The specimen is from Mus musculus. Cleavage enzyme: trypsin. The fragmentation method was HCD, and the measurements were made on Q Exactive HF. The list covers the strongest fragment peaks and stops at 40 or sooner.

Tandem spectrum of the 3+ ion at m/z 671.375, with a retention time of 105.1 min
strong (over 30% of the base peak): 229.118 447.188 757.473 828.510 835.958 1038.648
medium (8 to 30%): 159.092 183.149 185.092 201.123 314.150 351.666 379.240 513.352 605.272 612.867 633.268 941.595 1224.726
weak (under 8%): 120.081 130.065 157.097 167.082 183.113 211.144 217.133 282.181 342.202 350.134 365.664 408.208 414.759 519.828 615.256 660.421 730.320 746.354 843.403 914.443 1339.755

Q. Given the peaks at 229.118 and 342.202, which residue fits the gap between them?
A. The spacing comes out at 113.084. That corresponds to leucine or isoleucine (L/I), residue mass 113.084.

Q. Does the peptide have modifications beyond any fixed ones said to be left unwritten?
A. No, there is none to report.

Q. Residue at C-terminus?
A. That is lysine (K).

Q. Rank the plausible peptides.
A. IDIPSFDWPIAPFPRLK - 99%

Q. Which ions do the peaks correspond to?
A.
ion	m/z
Imm-F	120.081
int. PS-CO	157.097
Imm-W	159.092
int. PS-H2O	167.082
int. IP-CO	183.149
int. PS	185.092
a(2)	201.123
int. IP	211.144
b(2)	229.118
int. PIA	282.181
b(3)	342.202
int. SFD	350.134
y(6)++	379.240
y(7)++	414.759
int. PSFD	447.188
y(4)	513.352
y(9)++	519.828
y(10)++	612.867
int. PSFDW	633.268
y(5)	660.421
int. PSFDWP	730.320
y(6)	757.473
y(7)	828.510
y(14)++	835.958
y(8)	941.595
y(9)	1038.648
y(10)	1224.726
y(11)	1339.755

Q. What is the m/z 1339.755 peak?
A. The peak at m/z 1339.755 is y(11): the last 11 residues (DWPIAPFPRLK), charge 1+.

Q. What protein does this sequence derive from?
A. 4-aminobutyrate aminotransferase, mitochondrial (Abat, P61922), residues 236 to 252.